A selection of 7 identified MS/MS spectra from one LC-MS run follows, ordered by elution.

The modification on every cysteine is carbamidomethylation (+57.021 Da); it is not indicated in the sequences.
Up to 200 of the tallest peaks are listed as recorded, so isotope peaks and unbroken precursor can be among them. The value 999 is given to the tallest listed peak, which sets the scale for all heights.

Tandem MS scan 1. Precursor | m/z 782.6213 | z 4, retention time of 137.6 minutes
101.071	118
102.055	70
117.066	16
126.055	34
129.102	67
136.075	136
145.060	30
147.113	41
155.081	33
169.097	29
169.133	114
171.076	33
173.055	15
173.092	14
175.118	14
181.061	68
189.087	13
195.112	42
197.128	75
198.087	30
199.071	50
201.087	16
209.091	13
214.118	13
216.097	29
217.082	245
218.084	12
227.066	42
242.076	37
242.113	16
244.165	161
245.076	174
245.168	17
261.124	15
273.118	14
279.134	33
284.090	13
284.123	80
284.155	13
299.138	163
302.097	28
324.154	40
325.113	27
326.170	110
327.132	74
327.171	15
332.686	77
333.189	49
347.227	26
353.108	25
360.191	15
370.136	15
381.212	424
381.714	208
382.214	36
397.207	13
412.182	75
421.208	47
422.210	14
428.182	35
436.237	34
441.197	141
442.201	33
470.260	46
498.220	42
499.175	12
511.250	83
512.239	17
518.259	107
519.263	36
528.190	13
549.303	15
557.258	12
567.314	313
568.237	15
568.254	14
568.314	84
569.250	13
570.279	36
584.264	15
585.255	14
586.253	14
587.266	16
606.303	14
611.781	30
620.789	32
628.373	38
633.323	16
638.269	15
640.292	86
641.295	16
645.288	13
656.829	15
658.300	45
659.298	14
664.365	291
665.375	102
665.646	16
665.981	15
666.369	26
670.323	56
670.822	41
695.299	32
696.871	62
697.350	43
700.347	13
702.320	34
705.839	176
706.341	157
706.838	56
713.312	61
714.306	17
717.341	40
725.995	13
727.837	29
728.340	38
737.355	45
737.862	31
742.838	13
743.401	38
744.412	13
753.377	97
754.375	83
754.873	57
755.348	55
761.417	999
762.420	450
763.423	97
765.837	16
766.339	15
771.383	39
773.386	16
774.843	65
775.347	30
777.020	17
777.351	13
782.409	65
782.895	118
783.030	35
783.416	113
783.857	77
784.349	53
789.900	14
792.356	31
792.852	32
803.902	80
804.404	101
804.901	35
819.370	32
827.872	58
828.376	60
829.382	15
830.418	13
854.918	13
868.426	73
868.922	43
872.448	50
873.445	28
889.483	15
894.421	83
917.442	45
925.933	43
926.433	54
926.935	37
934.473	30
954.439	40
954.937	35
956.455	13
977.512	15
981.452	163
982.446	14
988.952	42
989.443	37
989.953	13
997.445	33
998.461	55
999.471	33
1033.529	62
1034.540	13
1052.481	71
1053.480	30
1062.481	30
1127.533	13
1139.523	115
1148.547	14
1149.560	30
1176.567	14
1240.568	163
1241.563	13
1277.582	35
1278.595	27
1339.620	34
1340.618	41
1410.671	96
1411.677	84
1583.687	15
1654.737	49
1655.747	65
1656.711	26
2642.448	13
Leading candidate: DEPGEQVELKEEAEAPVEDGSQPPPPEPK
Confidence: 90%
Bond coverage: 16 of 28; Protein: Hypoxia up-regulated protein 1 (HYOU1, Q9Y4L1); Observed mass: 3126.456 Da
Ions assigned:
immonium Q: 101.071
immonium E: 102.055
GS-CO internal: 117.066
y1-H2O: 129.102
GS internal: 145.060
y1: 147.113
PG internal: 155.081
AP internal: 169.097
PV-CO internal: 169.133
DG internal: 173.055
EA-CO internal: 173.092
PP internal: 195.112
PV internal: 197.128
SQ-H2O internal: 198.087
EA internal: 201.087
SQ internal: 216.097
a2: 217.082
a2 13C: 218.084
b2-H2O: 227.066
y2: 244.165
b2: 245.076
y2 13C: 245.168
GSQ internal: 273.118
EPG internal: 284.123
EDG internal: 302.097
PPE internal: 324.154
PVE internal: 326.170
PVE internal 13C: 327.171
y6^2: 332.686
y6^2 13C: 333.189
y7^2: 381.212
y7^2 13C: 381.714
y7^2 13C2: 382.214
EAPV internal: 397.207
PGEQ internal: 412.182
PPPE internal: 421.208
PPPE internal 13C: 422.210
y8-H2O^2: 436.237
PVED internal: 441.197
PVED internal 13C: 442.201
y4: 470.260
PVEDG internal: 498.220
PGEQV internal: 511.250
PPPPE internal: 518.259
PPPPE internal 13C: 519.263
b5: 528.190
y5-H2O: 549.303
y5: 567.314
y5 13C: 568.314
PGEQVE internal: 640.292
PGEQVE internal 13C: 641.295
y6: 664.365
y6 13C: 665.375
b13^2: 727.837
b13^2 13C: 728.340
y7-H2O: 743.401
y7: 761.417
y7 13C: 762.420
y7 13C2: 763.423
b14^2: 792.356
b14^2 13C: 792.852
b15^2: 827.872
b15^2 13C: 828.376
y8-NH3: 872.448
y8-NH3 13C: 873.445
y8: 889.483
b17^2: 925.933
b17^2 13C: 926.433
b17^2 13C2: 926.935
b18-H2O^2: 981.452
b9: 997.445
y10: 1033.529
y10 13C: 1034.540
y11: 1148.547
b15: 1654.737
b15 13C: 1655.747

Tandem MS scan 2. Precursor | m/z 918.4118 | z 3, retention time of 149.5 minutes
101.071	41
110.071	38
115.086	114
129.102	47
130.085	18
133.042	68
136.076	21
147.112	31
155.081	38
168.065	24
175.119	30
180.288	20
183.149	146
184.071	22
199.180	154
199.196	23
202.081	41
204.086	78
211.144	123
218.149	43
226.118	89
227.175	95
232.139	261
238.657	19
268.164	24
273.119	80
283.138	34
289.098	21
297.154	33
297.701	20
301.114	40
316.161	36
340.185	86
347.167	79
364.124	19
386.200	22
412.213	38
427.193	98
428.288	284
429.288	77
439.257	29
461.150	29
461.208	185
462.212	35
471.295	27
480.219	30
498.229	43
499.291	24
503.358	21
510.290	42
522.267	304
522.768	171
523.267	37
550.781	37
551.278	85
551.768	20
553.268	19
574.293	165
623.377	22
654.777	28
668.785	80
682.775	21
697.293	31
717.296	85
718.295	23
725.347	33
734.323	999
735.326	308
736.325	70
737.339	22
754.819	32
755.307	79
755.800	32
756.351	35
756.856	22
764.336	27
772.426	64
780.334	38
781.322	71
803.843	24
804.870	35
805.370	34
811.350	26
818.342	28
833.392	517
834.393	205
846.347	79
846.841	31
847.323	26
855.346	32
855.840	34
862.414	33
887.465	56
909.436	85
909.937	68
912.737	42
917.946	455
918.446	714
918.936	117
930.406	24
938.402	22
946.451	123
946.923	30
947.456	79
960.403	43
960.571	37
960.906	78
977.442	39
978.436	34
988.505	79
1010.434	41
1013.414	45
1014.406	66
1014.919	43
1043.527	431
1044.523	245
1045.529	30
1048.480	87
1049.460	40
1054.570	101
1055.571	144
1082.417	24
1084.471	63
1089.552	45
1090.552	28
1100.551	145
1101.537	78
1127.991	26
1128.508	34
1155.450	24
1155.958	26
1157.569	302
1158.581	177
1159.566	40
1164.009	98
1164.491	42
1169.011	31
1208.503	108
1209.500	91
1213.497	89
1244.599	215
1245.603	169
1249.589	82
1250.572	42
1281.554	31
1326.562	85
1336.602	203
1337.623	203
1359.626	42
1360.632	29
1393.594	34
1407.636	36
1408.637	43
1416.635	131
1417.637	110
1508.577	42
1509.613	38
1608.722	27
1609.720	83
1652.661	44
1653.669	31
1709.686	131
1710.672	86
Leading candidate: SGGPQANLHDACQGDSGGPLVCLNDGR at M+1
Confidence: 90%
Bond coverage: 21 of 26; Protein: Tissue-type plasminogen activator (PLAT, P00750); Observed mass: 2752.214 Da (M+1 peak)
Ions assigned:
immonium Q: 101.071
immonium H: 110.071
immonium C(cam): 133.042
GP internal: 155.081
y1: 175.119
PL-CO internal: 183.149
b3-H2O: 184.071
b3: 202.081
PL internal: 211.144
PQ internal: 226.118
y2: 232.139
GPL internal: 268.164
GPQ internal: 283.138
CQ internal: 289.098
PQA internal: 297.154
QGD internal: 301.114
y3: 347.167
b5: 427.193
y4: 461.208
y4 13C: 462.212
b6-H2O: 480.219
b6: 498.229
y9^2: 522.267
y9^2 13C: 522.768
y9^2 13C2: 523.267
y10^2: 550.781
y10^2 13C: 551.278
y5: 574.293
b13^2: 668.785
b14^2: 697.293
y6-NH3: 717.296
y6-NH3 13C: 718.295
b8: 725.347
y6: 734.323
y6 13C: 735.326
y6 13C2: 736.325
b15^2: 754.819
y15-NH3^2: 764.336
y7: 833.392
y7 13C: 834.393
b18-H2O^2: 846.347
b18-H2O^2 13C: 846.841
b18^2: 855.346
b18^2 13C: 855.840
b9: 862.414
b10: 977.442
y9: 1043.527
y9 13C: 1044.523
y9 13C2: 1045.529
b11: 1048.480
y10: 1100.551
y21^2: 1127.991
y11: 1157.569
y11 13C: 1158.581
b12: 1208.503
b12 13C: 1209.500
y12: 1244.599
y12 13C: 1245.603
y13: 1359.626
y13 13C: 1360.632
b14: 1393.594
y14: 1416.635
y14 13C: 1417.637
b17: 1652.661
b17 13C: 1653.669
b18: 1709.686

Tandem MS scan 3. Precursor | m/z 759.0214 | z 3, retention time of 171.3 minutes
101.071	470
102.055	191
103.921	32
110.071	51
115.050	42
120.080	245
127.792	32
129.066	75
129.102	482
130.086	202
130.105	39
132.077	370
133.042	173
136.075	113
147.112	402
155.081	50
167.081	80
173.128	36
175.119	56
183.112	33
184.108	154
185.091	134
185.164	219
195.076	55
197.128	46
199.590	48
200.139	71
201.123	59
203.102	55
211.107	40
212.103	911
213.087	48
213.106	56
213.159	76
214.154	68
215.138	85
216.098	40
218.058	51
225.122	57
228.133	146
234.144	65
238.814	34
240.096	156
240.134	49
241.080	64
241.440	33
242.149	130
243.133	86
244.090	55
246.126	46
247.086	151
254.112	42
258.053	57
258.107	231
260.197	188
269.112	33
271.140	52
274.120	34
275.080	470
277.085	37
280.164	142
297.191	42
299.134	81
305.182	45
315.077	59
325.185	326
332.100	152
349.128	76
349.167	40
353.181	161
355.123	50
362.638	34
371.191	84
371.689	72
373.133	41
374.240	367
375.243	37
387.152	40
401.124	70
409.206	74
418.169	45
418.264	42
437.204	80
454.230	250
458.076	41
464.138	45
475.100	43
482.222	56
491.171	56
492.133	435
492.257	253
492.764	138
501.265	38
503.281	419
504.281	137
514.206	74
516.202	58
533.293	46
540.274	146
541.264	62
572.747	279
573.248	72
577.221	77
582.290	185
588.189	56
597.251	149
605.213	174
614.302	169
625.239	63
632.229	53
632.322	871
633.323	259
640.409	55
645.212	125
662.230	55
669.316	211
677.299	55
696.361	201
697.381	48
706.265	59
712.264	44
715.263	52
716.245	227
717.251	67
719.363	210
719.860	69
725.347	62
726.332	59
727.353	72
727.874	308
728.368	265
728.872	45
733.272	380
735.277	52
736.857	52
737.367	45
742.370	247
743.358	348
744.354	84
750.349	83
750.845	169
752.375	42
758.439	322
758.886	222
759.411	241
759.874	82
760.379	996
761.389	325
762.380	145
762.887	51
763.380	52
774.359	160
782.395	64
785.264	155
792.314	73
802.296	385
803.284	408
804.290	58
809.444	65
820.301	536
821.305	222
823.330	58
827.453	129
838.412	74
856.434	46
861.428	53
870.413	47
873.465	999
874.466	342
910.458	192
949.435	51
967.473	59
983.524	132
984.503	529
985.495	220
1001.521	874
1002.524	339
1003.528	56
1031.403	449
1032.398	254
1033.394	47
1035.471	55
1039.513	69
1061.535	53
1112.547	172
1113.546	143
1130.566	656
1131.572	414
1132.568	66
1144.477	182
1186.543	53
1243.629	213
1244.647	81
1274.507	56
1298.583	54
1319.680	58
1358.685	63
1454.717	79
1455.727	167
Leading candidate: NCGCLGASPNLEQLQEENLK at M+1
Confidence: 90%
Bond coverage: 16 of 19; Protein: Arginine--tRNA ligase, cytoplasmic (RARS1, P54136); Observed mass: 2274.042 Da (M+1 peak)
Ions assigned:
immonium Q: 101.071
immonium E: 102.055
GA internal: 129.066
y1-H2O: 129.102
y1-NH3: 130.086
y1-H2O 13C: 130.105
immonium C(cam): 133.042
y1: 147.112
SP-H2O internal: 167.081
PN-CO internal: 184.108
SP internal: 185.091
NL-CO internal: 200.139
PN internal: 212.103
PN internal 13C: 213.106
QL-CO internal: 214.154
LE-CO internal: 215.138
GAS internal: 216.098
CG internal: 218.058
LE-H2O internal: 225.122
NL internal: 228.133
EQ-H2O internal: 240.096
QL internal: 242.149
LE internal: 243.133
EN internal: 244.090
CL-CO internal: 246.126
a2: 247.086
b2-NH3: 258.053
EQ internal: 258.107
y2: 260.197
CL internal: 274.120
b2: 275.080
SPN internal: 299.134
b3-NH3: 315.077
PNL internal: 325.185
b3: 332.100
LEQ-H2O internal: 353.181
EEN-H2O internal: 355.123
LEQ internal: 371.191
EEN internal: 373.133
y3: 374.240
y3 13C: 375.243
QEE internal: 387.152
PNLE internal: 454.230
a4: 464.138
b4-NH3: 475.100
CGCL internal: 491.171
b4: 492.133
y8-H2O^2: 492.257
y8^2: 501.265
y4: 503.281
y4 13C: 504.281
a5: 577.221
PNLEQ internal: 582.290
b5-NH3: 588.189
b5: 605.213
y5-H2O: 614.302
y5: 632.322
y5 13C: 633.323
b6-NH3: 645.212
b6: 662.230
b7-H2O: 715.263
b7-NH3: 716.245
b7-NH3 13C: 717.251
y12-NH3^2: 719.363
y12-NH3^2 13C: 719.860
y12^2: 727.874
b7: 733.272
y6-H2O: 742.370
y6-NH3: 743.358
y13-H2O^2: 762.380
y13-H2O^2 13C: 762.887
a8: 792.314
b8-H2O: 802.296
b8-NH3: 803.284
b8-NH3 13C: 804.290
b8: 820.301
b8 13C: 821.305
y7-NH3: 856.434
y7: 873.465
y7 13C: 874.466
y8-H2O: 983.524
y8-NH3: 984.503
y8: 1001.521
y8 13C: 1002.524
y8 13C2: 1003.528
b10: 1031.403
b10 13C: 1032.398
b10 13C2: 1033.394
y9-H2O: 1112.547
y9-H2O 13C: 1113.546
y9: 1130.566
y9 13C: 1131.572
y9 13C2: 1132.568
b11: 1144.477
y10: 1243.629

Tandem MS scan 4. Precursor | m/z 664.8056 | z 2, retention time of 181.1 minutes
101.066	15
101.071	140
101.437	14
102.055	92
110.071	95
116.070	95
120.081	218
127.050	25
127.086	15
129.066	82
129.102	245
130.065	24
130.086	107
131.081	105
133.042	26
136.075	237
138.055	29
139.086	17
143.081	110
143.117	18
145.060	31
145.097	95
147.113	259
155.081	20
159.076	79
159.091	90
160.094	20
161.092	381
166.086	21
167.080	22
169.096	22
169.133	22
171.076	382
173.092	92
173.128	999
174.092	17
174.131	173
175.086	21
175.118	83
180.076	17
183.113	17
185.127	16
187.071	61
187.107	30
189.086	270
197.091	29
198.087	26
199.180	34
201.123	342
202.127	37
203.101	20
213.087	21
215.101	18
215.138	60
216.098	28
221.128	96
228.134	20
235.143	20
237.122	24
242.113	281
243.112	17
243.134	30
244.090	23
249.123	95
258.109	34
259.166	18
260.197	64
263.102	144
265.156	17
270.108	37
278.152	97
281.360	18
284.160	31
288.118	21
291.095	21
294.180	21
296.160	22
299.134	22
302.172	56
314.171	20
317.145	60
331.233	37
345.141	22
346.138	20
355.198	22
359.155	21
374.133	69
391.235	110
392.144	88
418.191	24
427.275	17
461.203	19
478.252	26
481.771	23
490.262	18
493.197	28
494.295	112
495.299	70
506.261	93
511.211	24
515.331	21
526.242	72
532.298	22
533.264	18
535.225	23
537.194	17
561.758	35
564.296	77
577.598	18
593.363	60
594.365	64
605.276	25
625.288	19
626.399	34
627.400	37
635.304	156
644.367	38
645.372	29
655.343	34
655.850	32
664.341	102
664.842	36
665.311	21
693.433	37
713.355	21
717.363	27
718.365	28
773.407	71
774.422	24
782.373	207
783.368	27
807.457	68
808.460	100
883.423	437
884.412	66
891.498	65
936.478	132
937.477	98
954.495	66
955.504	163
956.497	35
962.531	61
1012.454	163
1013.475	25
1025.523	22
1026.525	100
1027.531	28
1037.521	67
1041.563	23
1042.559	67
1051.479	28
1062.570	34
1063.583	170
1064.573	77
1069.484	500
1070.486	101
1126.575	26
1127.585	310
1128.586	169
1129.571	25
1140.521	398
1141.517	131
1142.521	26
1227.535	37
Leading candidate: TSAGETFEDLMK
Confidence: 99%
Bond coverage: 10 of 11; Protein: Anoctamin-9 (ANO9, A1A5B4); Observed mass: 1327.597 Da
Ions assigned:
immonium E: 102.055
immonium F: 120.081
y1-H2O: 129.102
y1-NH3: 130.086
y1: 147.113
a2: 161.092
b2-H2O: 171.076
b2: 189.086
SAG-H2O internal: 198.087
SAG internal: 216.098
b3-H2O: 242.113
AGE internal: 258.109
GET-H2O internal: 270.108
y2: 278.152
GET internal: 288.118
b4-H2O: 299.134
b4: 317.145
SAGE internal: 345.141
AGET internal: 359.155
FED-H2O internal: 374.133
y3: 391.235
FED internal: 392.144
y4: 506.261
y9-H2O^2: 526.242
y10-H2O^2: 561.758
y11-H2O^2: 605.276
y5: 635.304
y6: 782.373
y7: 883.423
y8: 1012.454
y9-H2O: 1051.479
y9: 1069.484
y9 13C: 1070.486
y10: 1140.521
y10 13C: 1141.517
y10 13C2: 1142.521

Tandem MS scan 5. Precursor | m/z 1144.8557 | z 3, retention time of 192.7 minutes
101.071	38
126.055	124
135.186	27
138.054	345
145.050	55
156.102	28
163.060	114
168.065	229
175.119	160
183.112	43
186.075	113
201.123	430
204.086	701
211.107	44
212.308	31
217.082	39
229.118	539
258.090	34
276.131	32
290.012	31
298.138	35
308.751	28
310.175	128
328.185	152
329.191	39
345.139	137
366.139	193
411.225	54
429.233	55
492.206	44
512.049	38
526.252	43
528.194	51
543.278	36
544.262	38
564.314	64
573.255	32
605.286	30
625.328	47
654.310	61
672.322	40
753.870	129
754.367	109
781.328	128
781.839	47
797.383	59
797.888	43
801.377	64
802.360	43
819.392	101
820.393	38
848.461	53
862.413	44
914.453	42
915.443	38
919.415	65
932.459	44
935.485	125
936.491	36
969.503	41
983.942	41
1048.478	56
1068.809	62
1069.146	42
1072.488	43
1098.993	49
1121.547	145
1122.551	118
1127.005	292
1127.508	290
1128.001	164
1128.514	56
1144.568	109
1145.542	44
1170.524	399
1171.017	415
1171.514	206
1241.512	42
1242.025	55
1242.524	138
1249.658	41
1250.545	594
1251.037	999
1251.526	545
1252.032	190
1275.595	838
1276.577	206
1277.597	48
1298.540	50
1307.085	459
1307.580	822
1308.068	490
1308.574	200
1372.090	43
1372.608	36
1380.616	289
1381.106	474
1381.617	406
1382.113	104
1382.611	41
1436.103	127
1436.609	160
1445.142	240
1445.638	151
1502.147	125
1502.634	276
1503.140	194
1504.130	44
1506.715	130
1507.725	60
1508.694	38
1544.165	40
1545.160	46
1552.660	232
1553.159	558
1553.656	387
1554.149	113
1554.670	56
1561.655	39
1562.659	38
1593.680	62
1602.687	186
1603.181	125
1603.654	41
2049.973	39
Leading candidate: EVVTDQFLCSGTQEDESPCKGESGGAVFLER at M+1
Confidence: 90%
Bond coverage: 19 of 30; Protein: Complement C2 (C2, P06681); Observed mass: 3431.545 Da (M+1 peak)
Ions assigned:
immonium Q: 101.071
y1: 175.119
a2: 201.123
b2-H2O: 211.107
TD internal: 217.082
b2: 229.118
PC internal: 258.090
QF internal: 276.131
b3-H2O: 310.175
b3: 328.185
b3 13C: 329.191
TDQ internal: 345.139
b4-H2O: 411.225
b4: 429.233
TDQF internal: 492.206
b5-H2O: 526.252
b5: 544.262
y4: 564.314
y12^2: 625.328
b6-H2O: 654.310
b6: 672.322
y14^2: 753.870
y14^2 13C: 754.367
y15^2: 797.383
y15^2 13C: 797.888
b7-H2O: 801.377
b7-NH3: 802.360
b7: 819.392
b7 13C: 820.393
y8: 848.461
b8-H2O: 914.453
b8-NH3: 915.443
y17^2: 919.415
b8: 932.459
y9: 935.485
y9 13C: 936.491
y18^2: 983.942
y11: 1121.547
y11 13C: 1122.551
y21^2: 1127.005
y21^2 13C: 1127.508
y21^2 13C2: 1128.001
y22^2: 1170.524
y22^2 13C: 1171.017
y22^2 13C2: 1171.514
y23-H2O^2: 1241.512
y12: 1249.658
y23^2: 1250.545
y23^2 13C: 1251.037
y24-NH3^2: 1298.540
y24^2: 1307.085
y24^2 13C: 1307.580
y25-NH3^2: 1372.090
y25^2: 1380.616
y25^2 13C: 1381.106
y25^2 13C2: 1381.617
y25^2 13C3: 1382.113
y26-NH3^2: 1436.103
y26-NH3^2 13C: 1436.609
y27^2: 1502.147
y14: 1506.715
y14 13C: 1507.725
y28-NH3^2: 1544.165
y28^2: 1552.660
y28^2 13C: 1553.159
y28^2 13C2: 1553.656
y28^2 13C3: 1554.149
y29-NH3^2: 1593.680

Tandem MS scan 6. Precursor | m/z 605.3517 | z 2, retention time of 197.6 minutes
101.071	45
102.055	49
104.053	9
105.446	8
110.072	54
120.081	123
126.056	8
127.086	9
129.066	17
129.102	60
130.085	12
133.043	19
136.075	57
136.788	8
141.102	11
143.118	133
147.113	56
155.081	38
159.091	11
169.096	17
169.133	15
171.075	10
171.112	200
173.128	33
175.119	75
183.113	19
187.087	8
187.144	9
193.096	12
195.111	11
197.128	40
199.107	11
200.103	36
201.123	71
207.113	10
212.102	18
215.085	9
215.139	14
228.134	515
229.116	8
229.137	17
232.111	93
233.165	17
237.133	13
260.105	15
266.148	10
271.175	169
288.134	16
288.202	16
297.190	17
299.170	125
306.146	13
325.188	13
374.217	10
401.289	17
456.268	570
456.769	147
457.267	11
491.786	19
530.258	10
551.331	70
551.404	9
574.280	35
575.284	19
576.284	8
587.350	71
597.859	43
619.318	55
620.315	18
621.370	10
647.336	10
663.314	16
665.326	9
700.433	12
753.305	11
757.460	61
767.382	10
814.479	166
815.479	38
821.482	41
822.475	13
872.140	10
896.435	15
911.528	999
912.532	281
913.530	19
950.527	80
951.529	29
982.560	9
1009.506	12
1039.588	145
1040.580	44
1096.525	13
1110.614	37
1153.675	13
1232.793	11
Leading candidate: VAGAPGGLGELLR
Confidence: 99%
Bond coverage: 11 of 12; Protein: Hypermethylated in cancer 1 protein (HIC1, Q14526); Observed mass: 1208.689 Da
Ions assigned:
AG-CO internal: 101.071
immonium E: 102.055
PG-CO internal: 127.086
AG internal: 129.066
AP-CO internal: 141.102
a2: 143.118
PG internal: 155.081
AP internal: 169.096
b2: 171.112
y1: 175.119
AGA internal: 200.103
PGG internal: 212.102
b3: 228.134
b3 13C: 229.137
y2-NH3: 271.175
y2: 288.202
b4: 299.170
PGGL internal: 325.188
y3: 401.289
y9^2: 456.268
y9^2 13C: 456.769
y9^2 13C2: 457.267
y10^2: 491.786
y5: 587.350
y6: 700.433
y7: 757.460
y8: 814.479
y8 13C: 815.479
y9: 911.528
y9 13C: 912.532
y9 13C2: 913.530
y10: 982.560
y11: 1039.588
y12: 1110.614

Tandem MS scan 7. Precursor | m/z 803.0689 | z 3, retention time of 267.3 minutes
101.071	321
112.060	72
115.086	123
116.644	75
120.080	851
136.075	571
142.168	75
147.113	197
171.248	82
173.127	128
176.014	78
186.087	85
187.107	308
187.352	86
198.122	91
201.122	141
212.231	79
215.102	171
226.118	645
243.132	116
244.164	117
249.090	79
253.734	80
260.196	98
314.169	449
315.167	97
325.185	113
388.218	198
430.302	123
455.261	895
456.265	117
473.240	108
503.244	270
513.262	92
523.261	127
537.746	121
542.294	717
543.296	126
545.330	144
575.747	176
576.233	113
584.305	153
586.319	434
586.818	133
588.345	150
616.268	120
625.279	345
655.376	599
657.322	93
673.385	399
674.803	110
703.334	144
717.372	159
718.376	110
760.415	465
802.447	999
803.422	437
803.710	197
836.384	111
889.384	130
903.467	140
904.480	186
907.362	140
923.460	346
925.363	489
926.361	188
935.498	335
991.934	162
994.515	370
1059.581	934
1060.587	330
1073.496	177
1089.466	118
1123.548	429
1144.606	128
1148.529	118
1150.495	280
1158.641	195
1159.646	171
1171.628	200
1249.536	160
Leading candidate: ISGECGSSFPQVVGSLFLSPGGPK
Confidence: 90%
Bond coverage: 10 of 23; Protein: HAUS augmin-like complex subunit 6 (HAUS6, Q7Z4H7); Observed mass: 2406.185 Da
Ions assigned:
immonium Q: 101.071
immonium F: 120.080
y1: 147.113
a2: 173.127
b2: 201.122
y2: 244.164
PQV internal: 325.185
y5: 455.261
y5 13C: 456.265
y6: 542.294
y6 13C: 543.296
y7: 655.376
b9-H2O: 907.362
b9: 925.363
b9 13C: 926.361
y11: 1059.581
y11 13C: 1060.587
b11: 1150.495
y12: 1158.641
y12 13C: 1159.646
b12: 1249.536

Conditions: The sample material stems from Homo sapiens. Experimental condition: fraction: 01. Proteolysis: trypsin. The method of fragmentation was HCD.